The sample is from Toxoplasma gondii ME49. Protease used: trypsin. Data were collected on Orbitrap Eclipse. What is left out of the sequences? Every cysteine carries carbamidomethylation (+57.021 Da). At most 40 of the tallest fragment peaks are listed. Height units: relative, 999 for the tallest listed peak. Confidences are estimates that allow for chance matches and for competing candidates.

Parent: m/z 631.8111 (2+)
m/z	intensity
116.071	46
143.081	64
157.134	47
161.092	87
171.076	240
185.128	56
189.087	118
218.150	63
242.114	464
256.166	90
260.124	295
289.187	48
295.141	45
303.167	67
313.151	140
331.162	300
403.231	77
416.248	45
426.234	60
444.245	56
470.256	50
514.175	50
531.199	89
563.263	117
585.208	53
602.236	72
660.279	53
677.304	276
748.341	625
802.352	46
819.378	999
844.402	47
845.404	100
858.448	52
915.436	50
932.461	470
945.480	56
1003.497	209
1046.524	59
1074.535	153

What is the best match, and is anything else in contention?
STAALAANCNAAK - 99%

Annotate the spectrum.
y2 218.15 | y3 289.19 | y4 403.23 | y5 563.26 | y6 677.30 | y7 748.34 | y8 819.38 | y9 932.46 | y10 1003.50 | y11 1074.54 | b2 189.09 | b3 260.12 | b4 331.16 | b5 444.25 | y6-NH3 660.28 | y8-NH3 802.35 | y9-NH3 915.44 | b2-H2O 171.08 | b3-H2O 242.11 | b4-H2O 313.15 | b5-H2O 426.23 | a2 161.09 | a4 303.17 | a5 416.25 | internal AA 143.08 | internal AL-CO 157.13 | internal AL 185.13 | internal AAL 256.17

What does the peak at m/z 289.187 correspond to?
The annotation at m/z 289.187 is y3, which stands for the last 3 residues (AAK), charge 1+.

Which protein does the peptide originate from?
TCP-1 chaperonin, putative (TGME49_318410, A0A125YLR8), residues 14 to 26.